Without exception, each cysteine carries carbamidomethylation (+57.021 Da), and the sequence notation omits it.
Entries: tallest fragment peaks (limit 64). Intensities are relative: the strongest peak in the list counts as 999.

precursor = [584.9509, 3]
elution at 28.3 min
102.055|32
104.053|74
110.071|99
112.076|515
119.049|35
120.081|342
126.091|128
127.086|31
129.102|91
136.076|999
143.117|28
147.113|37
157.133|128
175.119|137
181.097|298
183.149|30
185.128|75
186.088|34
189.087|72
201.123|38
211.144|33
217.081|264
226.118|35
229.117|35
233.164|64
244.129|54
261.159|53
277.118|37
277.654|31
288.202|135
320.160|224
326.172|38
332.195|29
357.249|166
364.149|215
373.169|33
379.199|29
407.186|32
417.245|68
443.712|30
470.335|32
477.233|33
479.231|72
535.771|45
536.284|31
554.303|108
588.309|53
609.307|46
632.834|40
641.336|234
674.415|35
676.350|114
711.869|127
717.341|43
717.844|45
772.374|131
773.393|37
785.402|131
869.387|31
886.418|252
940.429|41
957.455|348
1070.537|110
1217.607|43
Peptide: YK(+27.99)SEFLANMSHELR
Chance of being right: 0.90
Mods: formylation on K2
Mass error: +0.4 ppm
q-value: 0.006
Observed mass: 1751.831 Da
Peaks accounted for:
102.055|32 E immonium
104.053|74 M immonium
110.071|99 H immonium
112.076|515 ?
119.049|35 ?
120.081|342 F immonium
126.091|128 ?
127.086|31 ?
129.102|91 ?
136.076|999 Y immonium
143.117|28 ?
147.113|37 ?
157.133|128 LA-CO internal
175.119|137 y1+
181.097|298 ?
183.149|30 ?
185.128|75 LA internal
186.088|34 AN internal
189.087|72 SE-CO internal
201.123|38 ?
211.144|33 ?
217.081|264 SE internal
226.118|35 K(+27.99)S-H2O internal
229.117|35 ?
233.164|64 FL-CO internal
244.129|54 K(+27.99)S internal
261.159|53 FL internal
277.118|37 EF internal
277.654|31 y4++
288.202|135 y2+
320.160|224 b2+
326.172|38 ?
332.195|29 FLA internal
357.249|166 ?
364.149|215 SEF internal
373.169|33 K(+27.99)SE internal
379.199|29 a3+
407.186|32 ?
417.245|68 y3+
443.712|30 y7++
470.335|32 ?
477.233|33 SEFL internal
479.231|72 y8++
535.771|45 y9++
536.284|31 ?
554.303|108 y4+
588.309|53 ?
609.307|46 y10++
632.834|40 ?
641.336|234 y5+
674.415|35 ?
676.350|114 ?
711.869|127 ?
717.341|43 y12++
717.844|45 y12++ 13C
772.374|131 y6+
773.393|37 ?
785.402|131 ?
869.387|31 y7-NH3+
886.418|252 y7+
940.429|41 y8-NH3+
957.455|348 y8+
1070.537|110 y9+
1217.607|43 y10+

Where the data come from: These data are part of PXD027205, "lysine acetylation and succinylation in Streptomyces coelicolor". The sample was obtained from Streptomyces coelicolor. Recorded for this sample: strain: M145; material: mycelium cells; medium: TSB with 50 mM glucose; time: log phase, 2 days. Digestion was done with trypsin. Instrument: Q Exactive HF-X; fragmentation: HCD.